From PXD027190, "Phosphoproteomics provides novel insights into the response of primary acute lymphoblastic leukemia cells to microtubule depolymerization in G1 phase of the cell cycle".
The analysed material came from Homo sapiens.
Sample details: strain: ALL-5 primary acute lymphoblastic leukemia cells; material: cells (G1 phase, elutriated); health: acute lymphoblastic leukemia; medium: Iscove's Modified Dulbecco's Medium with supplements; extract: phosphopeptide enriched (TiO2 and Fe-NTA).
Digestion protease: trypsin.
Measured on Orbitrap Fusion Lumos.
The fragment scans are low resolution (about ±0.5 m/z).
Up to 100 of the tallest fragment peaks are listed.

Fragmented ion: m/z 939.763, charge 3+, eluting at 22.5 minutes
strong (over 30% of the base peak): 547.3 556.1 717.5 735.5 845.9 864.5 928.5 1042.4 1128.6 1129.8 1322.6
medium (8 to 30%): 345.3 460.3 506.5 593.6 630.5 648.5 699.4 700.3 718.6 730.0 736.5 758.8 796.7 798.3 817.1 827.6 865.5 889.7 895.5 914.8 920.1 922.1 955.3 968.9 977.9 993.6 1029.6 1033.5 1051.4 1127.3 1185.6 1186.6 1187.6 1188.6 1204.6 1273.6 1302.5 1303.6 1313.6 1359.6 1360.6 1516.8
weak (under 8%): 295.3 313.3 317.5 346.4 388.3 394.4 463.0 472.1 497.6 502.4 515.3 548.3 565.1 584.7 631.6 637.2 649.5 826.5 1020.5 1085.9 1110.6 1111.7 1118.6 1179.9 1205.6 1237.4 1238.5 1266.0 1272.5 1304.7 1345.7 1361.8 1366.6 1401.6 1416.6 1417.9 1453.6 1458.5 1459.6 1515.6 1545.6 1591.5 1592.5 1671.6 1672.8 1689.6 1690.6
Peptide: [TMT6plex]-SANQSPQSVGSSGVDS[Phospho]GVESTSDGLR, near certain
Calculated mass: 2816.2664 Da | Intensity explained: 54% | Bond coverage: 18 of 25 | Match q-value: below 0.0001 | Protein match: Phosphatidate phosphatase LPIN1 (LPIN1, Q14693) | Residues: 434-459 | Taxon: Homo sapiens | Measured neutral mass: 2816.267 Da | Residues whose order the peaks leave open: S1-A2, P6-S8, G17-V18, G24-R26
Marked peaks: y3 (345.3) | b2 (388.3) | y4 (460.3) | b3 (502.4) | y5 (547.3) | y5 isotope (548.3) | b4 (630.5) | b4 isotope (631.6) | y6 (648.5) | y6 isotope (649.5) | b5-H2O (699.4) | b5 (717.5) | b5 isotope (718.6) | y14 2+ (730.0) | y7 (735.5) | y7 isotope (736.5) | b14 2+ (758.8) | y17-H3PO4 2+ (796.7) | y16 2+ (817.1) | y8 (864.5) | y8 isotope (865.5) | y19-H3PO4 2+ (889.7) | b18 2+ (977.9) | y10 (1020.5) | b8 (1029.6) | b19 2+ (1042.4) | y21 2+ (1051.4) | b9-H2O (1110.6) | b21-H2O 2+ (1127.3) | b9 (1128.6) | b10 (1185.6) | b10 isotope (1186.6) | y11 (1187.6) | y12-H3PO4 (1204.6) | y12-H3PO4 isotope (1205.6) | y12 (1302.5) | y12 isotope (1303.6) | b12 (1359.6) | b12 isotope (1360.6) | y13 (1401.6) | b13 (1416.6)